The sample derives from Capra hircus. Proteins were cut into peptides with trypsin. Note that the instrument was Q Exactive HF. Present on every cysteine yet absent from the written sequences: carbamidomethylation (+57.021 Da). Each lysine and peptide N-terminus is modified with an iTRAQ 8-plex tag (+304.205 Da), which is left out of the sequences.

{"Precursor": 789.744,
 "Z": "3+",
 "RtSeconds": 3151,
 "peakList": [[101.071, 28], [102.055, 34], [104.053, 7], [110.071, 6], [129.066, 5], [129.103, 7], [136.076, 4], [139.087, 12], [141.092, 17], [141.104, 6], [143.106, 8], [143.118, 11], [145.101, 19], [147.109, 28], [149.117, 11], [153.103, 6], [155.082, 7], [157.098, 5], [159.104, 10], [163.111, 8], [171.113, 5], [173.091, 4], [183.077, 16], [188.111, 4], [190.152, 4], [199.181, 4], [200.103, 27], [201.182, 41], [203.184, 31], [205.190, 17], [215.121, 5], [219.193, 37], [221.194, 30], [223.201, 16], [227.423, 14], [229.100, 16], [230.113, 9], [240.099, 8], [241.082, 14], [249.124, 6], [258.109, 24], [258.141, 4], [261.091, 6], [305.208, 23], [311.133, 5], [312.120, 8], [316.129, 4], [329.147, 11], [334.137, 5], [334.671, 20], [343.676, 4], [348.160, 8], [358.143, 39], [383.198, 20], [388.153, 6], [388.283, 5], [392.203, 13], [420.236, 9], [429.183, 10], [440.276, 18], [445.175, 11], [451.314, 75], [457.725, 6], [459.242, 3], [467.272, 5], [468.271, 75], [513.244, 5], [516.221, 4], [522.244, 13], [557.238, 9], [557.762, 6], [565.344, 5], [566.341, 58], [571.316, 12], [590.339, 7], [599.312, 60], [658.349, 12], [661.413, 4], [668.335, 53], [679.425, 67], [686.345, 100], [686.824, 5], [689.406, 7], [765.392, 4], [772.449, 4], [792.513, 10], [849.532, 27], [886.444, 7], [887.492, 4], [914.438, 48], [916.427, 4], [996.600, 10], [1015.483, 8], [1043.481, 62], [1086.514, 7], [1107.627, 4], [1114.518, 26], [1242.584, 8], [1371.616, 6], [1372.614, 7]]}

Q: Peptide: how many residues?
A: A total of 15 residues.

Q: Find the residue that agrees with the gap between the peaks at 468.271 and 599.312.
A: The step is 131.041; methionine (M) has residue mass 131.040 and matches it.

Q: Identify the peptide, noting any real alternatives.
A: {"YMSPMEAQEFGILDK": "almost certain"}

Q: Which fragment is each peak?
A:
b3	686.345
y1	451.314
b1	468.271
y3	679.425
b6	1043.481
b2	599.312
y2	566.341
b3-H2O	668.335
b5	914.438
PME internal	358.143
imm(E)	102.055
imm(Q)	101.071
y5	849.532
AQ internal	200.103
b7	1114.518
QE internal	258.109
a1	440.276
PM internal	229.100
a3	658.349
a2	571.316
GI-CO internal	143.118
SPME internal	445.175
y4	792.513
y6	996.600
QE-CO internal	230.113
PMEAQ internal	557.238
QE-H2O internal	240.099
a6	1015.483
b8	1242.584
imm(M)	104.053
b9 iso1	1372.614
a5	886.444
ME internal	261.091
b9	1371.616
GI internal	171.113
EFG internal	334.137
y7-H2O	1107.627
imm(Y)	136.076
b4-H2O	765.392
y3-H2O	661.413
MSP internal	316.129

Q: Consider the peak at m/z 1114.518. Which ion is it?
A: m/z 1114.518, ion b7, the first 7 residues (YMSPMEA), charge 1+.